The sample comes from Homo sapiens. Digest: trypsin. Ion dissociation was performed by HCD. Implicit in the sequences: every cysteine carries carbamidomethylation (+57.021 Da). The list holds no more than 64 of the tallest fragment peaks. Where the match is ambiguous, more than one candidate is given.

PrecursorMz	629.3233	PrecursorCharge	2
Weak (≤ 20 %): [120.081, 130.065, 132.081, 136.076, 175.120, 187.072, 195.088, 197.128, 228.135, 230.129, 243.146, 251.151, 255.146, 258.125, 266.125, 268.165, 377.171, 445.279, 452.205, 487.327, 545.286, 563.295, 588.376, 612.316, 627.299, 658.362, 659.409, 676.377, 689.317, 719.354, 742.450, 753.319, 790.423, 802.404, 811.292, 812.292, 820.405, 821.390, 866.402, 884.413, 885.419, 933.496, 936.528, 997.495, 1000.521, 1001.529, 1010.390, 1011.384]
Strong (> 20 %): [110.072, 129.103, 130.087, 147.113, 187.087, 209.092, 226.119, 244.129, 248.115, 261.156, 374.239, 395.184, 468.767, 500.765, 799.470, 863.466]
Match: AWHGM[+15.9949]ATLLNK (99%)
Modifications: oxidation on M5 | Calculated mass: 1256.6336 Da | Matched intensity: 69% | From protein: Kelch-like protein 22 (KLHL22, Q53GT1) | Protein positions: 484-494 | Species: Homo sapiens | Precursor neutral mass: 1256.632 Da | Order taken from the database: A1-W2
Peak annotations: 110.072 imm H, 129.103 y1-18, 130.087 y1-17, 147.113 y1, 195.088 internal HG, 228.135 internal LN, 230.129 a2, 243.146 y2-18, 244.129 y2-17, 258.125 b2, 261.156 y2, 374.239 y3, 377.171 b3-18, 395.184 b3, 452.205 b4, 468.767 y9-64^2, 487.327 y4, 500.765 y9^2, 588.376 y5, 659.409 y6, 742.450 y7-64, 753.319 b7-18, 799.470 y8-64, 863.466 y8, 866.402 b8-18, 884.413 b8, 885.419 b8 isotope, 933.496 b9-64, 936.528 y9-64, 997.495 b9, 1000.521 y9, 1001.529 y9 isotope